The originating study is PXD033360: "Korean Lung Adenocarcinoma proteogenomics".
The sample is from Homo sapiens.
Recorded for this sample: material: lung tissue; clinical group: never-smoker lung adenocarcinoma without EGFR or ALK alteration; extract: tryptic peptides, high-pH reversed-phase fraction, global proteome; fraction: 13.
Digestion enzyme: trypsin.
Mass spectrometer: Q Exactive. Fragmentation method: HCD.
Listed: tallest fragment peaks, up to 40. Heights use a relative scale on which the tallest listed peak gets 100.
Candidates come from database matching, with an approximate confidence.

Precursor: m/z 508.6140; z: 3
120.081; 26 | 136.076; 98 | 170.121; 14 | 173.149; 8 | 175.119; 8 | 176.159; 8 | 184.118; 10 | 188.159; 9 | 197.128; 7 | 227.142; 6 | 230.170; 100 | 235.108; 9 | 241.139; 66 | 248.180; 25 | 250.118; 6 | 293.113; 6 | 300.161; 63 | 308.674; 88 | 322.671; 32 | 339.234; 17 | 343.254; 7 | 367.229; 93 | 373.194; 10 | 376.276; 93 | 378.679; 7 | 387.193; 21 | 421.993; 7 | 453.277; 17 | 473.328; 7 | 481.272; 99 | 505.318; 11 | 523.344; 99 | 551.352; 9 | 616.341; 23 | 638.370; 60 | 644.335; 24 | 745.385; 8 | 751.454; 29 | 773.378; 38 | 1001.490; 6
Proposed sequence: (tmt)-HNYELDFK(tmt) (prob. 0.99)
Modified residues: a TMT 6/10/11-plex tag on the N-terminus and a TMT 6/10/11-plex tag on K8 | Molecular formula: C65[13C]8H108N14[15N]2O19 | Calculated monoisotopic mass: 1522.8186 Da | Precursor error: +1.0 ppm | Bonds covered: 7 of 7 | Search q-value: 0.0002 | Protein match: Protein mono-ADP-ribosyltransferase PARP12 (PARP12, Q9H0J9) | Residues: 434-441 | Precursor neutral mass: 1522.820 Da | Residues whose order the peaks leave open: none
Fragment matches: 120.081 (Imm-F), 136.076 (Imm-Y), 184.118 (b1++), 230.170 (whole tag), 241.139 (b2++), 293.113 (internal YE), 322.671 (b3++), 339.234 (a1), 367.229 (b1), 376.276 (y1), 378.679 (b4-NH3++), 387.193 (b4++), 453.277 (a2), 481.272 (b2), 523.344 (y2), 616.341 (a3), 638.370 (y3), 644.335 (b3), 745.385 (a4), 751.454 (y4), 773.378 (b4), 1001.490 (b6)